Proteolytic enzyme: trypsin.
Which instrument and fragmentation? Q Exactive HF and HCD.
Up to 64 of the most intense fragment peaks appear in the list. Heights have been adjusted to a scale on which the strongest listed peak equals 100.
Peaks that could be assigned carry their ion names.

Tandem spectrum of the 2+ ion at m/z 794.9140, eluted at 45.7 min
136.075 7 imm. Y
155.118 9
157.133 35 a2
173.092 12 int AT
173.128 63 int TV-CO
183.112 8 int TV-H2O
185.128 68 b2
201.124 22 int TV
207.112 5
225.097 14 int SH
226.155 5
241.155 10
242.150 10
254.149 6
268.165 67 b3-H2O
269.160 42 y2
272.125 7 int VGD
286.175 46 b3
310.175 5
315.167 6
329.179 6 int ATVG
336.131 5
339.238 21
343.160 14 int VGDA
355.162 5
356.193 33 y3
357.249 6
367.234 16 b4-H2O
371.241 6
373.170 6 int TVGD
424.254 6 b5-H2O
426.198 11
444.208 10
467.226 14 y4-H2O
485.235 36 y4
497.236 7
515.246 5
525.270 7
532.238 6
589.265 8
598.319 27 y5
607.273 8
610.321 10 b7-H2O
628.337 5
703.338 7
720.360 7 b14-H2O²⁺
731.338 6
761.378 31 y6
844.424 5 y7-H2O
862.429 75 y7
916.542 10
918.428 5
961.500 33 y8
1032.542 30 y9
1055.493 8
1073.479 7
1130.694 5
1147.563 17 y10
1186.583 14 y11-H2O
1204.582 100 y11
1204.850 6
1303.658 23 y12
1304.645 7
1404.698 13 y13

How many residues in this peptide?
It has 15 residues.

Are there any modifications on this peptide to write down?
No, there is none to report.

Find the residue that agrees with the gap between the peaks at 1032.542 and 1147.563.
For a gap of 115.021, the match is aspartate (D), with residue mass 115.027.

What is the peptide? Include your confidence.
1. IATVGDAVTYIESHL - 0.99

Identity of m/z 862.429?
The peak at m/z 862.429 is the ion y7, which here means the last 7 residues (TYIESHL), charge 1+.

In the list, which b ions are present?
b2 and b3.